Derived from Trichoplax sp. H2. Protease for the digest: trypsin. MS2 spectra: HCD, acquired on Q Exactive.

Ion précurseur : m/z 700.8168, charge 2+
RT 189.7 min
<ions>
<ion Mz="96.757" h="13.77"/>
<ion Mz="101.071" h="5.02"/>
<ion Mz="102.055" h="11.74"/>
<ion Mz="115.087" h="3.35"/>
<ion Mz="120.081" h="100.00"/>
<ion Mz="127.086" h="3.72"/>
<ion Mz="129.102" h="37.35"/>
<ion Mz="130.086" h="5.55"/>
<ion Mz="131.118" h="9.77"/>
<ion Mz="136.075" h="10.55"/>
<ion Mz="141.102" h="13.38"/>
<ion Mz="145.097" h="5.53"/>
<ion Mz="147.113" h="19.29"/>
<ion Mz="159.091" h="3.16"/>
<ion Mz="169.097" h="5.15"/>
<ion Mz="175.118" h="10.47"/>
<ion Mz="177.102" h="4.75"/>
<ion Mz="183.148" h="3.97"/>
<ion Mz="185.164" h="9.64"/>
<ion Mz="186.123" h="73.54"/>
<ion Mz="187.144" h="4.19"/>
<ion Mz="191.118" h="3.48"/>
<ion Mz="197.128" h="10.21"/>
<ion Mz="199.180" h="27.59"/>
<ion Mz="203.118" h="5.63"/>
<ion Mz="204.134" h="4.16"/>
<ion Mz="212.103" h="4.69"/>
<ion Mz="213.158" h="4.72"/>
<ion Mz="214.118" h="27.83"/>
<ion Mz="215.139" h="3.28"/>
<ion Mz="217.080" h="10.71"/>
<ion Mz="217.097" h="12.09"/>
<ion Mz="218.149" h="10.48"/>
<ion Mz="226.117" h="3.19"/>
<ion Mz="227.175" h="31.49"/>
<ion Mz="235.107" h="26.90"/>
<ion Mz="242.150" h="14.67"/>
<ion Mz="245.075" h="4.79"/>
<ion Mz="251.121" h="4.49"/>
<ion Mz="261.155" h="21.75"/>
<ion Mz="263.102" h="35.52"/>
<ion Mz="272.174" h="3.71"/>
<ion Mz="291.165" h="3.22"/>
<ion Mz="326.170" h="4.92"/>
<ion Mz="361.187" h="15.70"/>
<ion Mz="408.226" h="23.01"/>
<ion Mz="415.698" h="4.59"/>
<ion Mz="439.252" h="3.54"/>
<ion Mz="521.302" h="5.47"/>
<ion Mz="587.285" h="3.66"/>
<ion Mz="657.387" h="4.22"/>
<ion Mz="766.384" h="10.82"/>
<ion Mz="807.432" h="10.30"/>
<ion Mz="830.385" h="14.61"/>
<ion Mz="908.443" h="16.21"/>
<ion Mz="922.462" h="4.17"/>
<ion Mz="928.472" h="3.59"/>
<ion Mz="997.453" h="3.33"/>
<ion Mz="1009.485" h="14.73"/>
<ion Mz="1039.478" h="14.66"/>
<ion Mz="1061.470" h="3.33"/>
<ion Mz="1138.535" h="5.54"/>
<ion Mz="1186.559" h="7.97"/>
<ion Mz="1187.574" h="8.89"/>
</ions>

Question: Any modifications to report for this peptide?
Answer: Negative.

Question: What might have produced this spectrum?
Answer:
#1 FDESDTNALFGGK - 0.99

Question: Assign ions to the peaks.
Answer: imm(E) at 102.055 | imm(F) at 120.081 | y1-H2O at 129.102 | y1-NH3 at 130.086 | y1 at 147.113 | y2-H2O at 186.123 | y2 at 204.134 | a2 at 235.107 | y3 at 261.155 | b2 at 263.102 | y4 at 408.226 | y5 at 521.302 | y8 at 807.432 | y9 at 922.462 | y10 at 1009.485 | y11 at 1138.535

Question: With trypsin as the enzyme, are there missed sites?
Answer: No missed cleavages.

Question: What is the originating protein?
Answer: Uncharacterized protein (TRIADDRAFT_54514, B3RS91, Trichoplax adhaerens), residues 40 to 52.